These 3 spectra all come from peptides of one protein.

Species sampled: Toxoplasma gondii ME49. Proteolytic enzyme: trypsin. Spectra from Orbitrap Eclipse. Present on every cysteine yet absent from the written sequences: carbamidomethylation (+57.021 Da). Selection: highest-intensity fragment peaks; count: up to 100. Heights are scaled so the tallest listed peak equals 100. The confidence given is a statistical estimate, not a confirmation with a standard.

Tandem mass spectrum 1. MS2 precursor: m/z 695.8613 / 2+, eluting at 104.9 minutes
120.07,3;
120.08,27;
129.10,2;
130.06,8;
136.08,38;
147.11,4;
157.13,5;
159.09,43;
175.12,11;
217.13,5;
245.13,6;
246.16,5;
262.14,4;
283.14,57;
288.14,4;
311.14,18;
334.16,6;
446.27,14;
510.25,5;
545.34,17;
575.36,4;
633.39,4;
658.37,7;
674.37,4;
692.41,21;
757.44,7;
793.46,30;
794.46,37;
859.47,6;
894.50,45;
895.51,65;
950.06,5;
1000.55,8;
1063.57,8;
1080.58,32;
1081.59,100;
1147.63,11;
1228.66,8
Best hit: YFWTTFVSLAR
Confidence: very high, 99%
Fragment annotation: 175.12 y1; 246.16 y2; 446.27 y4; 545.34 y5; 692.41 y6; 793.46 y7; 894.50 y8; 1080.58 y9; 311.14 b2; 283.14 a2; 288.14 WT internal; 334.16 FW internal; 120.08 imm. F; 136.08 imm. Y; 159.09 imm. W

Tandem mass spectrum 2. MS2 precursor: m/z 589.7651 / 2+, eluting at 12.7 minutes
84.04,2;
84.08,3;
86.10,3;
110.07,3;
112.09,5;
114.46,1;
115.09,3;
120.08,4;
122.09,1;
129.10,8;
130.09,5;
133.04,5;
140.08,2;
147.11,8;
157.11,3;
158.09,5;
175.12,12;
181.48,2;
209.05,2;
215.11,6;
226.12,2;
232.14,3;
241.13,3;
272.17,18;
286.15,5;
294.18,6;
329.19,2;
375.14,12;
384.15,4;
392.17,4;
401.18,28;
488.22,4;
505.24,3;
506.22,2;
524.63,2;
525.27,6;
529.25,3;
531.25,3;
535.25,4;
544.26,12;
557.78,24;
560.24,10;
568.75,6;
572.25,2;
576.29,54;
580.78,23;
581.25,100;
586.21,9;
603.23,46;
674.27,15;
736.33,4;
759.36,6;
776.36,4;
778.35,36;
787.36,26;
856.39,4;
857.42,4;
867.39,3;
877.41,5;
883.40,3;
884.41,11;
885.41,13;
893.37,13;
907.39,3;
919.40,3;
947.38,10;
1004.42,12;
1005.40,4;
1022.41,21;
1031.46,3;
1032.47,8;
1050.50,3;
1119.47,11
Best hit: REDSDALCGR
Confidence: very high, 99%
Fragment annotation: 175.12 y1; 232.14 y2; 392.17 y3; 576.29 y5; 778.35 y7; 893.37 y8; 1022.41 y9; 286.15 b2; 401.18 b3; 603.23 b5; 674.27 b6; 787.36 b7; 947.38 b8; 157.11 y1-H2O; 158.09 y1-NH3; 215.11 y2-NH3; 375.14 y3-NH3; 1005.40 y9-NH3; 384.15 b3-NH3; 586.21 b5-NH3; 759.36 a7; 581.25 parent-NH3++; 84.04 imm. E-H2O; 86.10 imm. L/I; 112.09 imm. R-NH3; 133.04 imm. C(cam)

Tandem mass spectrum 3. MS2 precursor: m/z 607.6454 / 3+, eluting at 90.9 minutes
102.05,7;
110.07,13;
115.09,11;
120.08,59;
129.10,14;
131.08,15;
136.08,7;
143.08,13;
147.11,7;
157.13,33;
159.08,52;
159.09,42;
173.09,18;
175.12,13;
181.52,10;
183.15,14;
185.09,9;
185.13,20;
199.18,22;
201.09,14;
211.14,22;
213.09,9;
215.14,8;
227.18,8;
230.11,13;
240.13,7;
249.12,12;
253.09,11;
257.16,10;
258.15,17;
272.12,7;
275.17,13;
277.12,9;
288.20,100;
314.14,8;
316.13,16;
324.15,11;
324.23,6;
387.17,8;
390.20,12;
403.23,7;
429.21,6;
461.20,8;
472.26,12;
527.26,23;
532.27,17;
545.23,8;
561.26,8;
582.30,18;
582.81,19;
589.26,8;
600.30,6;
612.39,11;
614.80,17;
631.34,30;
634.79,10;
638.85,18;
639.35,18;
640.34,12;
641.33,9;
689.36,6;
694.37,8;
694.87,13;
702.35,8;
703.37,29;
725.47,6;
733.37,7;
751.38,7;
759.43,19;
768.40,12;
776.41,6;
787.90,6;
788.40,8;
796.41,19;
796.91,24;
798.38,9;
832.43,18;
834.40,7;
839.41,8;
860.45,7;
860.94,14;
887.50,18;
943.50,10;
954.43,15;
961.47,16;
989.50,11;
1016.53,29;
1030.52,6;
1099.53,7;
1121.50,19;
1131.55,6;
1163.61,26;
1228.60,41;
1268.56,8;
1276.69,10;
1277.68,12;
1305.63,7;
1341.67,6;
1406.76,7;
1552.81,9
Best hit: TGAWEIFEQKVEDLR
Confidence: very high, 99%
Fragment annotation: 175.12 y1; 288.20 y2; 403.23 y3; 532.27 y4; 631.34 y5; 759.43 y6; 887.50 y7; 1016.53 y8; 1163.61 y9; 582.30 y9++; 1276.69 y10; 638.85 y10++; 703.37 y11++; 796.41 y12++; 860.45 y14++; 159.08 b2; 230.11 b3; 545.23 b5; 694.37 y11-H2O++; 787.90 y12-NH3++; 131.08 a2; 387.17 AWE internal; 390.20 EIF internal; 429.21 WEI internal; 102.05 imm. E; 120.08 imm. F; 159.09 imm. W; 582.81 y9++ isotope; 639.35 y10++ isotope; 694.87 y11-H2O++ isotope; 788.40 y12-NH3++ isotope; 796.91 y12++ isotope

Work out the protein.
Guanylate-binding protein, N-terminal domain-containing protein (TGME49_304990, A0A125YQM6).

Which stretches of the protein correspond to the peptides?
REDSDALCGR (579-588), TGAWEIFEQKVEDLR (881-895), YFWTTFVSLAR (1038-1048).

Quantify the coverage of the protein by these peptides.
36/1281 residues (3%).